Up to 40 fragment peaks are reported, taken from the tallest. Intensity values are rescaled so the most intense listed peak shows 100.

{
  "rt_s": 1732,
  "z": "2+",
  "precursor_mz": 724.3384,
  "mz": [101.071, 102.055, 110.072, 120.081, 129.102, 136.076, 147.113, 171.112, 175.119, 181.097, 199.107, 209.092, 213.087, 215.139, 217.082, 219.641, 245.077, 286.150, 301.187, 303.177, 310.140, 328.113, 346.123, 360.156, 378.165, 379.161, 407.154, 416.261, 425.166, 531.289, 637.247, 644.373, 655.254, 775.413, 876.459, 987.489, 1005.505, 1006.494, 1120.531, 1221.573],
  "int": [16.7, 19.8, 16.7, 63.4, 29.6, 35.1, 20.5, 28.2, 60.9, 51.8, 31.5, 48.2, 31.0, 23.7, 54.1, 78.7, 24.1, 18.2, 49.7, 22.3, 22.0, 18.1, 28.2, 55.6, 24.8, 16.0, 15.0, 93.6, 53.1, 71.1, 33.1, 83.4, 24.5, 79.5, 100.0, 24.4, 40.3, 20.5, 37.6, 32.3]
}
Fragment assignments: 175.12 [y1 +R] | 303.18 [y2 +Q] | 416.26 [y3 +L] | 531.29 [y4 +D] | 644.37 [y5 +L] | 775.41 [y6 +M] | 876.46 [y7 +T] | 1005.51 [y8 +E] | 1120.53 [y9 +D] | 1221.57 [y10 +T] | 286.15 [y2-NH3] | 987.49 [y8-H2O] | 209.09 [b2-H2O] | 310.14 [b3-H2O] | 425.17 [b4-H2O] | 655.25 [b6-H2O] | 102.06 [a1] | 199.11 [a2] | 217.08 [int(TD)] | 245.08 [int(DE)] | 328.11 [int(TDE-H2O)] | 346.12 [int(TDE)] | 360.16 [int(MLD)] | 101.07 [immonium Q]
Candidate sequences: {"EPTDETMLDLQR": "confident, 99%"}
Modifications: none; Formula: C59H98N16O24S; Theoretical neutral mass: 1446.6661 Da; Mass error: -2.6 ppm; Intensity explained: 66%; Backbone bonds with an ion: 10 of 11; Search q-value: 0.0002; Source protein: Serine/threonine-protein kinase ROP18 (ROP18, Q2PAY2); Residues: 288-299; Residues the ladder does not order: E1-P2

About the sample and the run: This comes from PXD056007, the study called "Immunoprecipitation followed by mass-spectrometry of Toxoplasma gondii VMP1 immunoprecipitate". Sampled organism(s): Toxoplasma gondii RH. The sample: strain: RH TIR1; material: tachyzoites grown in human foreskin fibroblasts; genotype: VMP1 auxin-inducible degron, HA-tagged; treatment: no auxin (IAA); time: 48 h post-infection; extract: anti-HA immunoprecipitate. Protease used: trypsin. Which instrument and fragmentation? Q Exactive HF and HCD.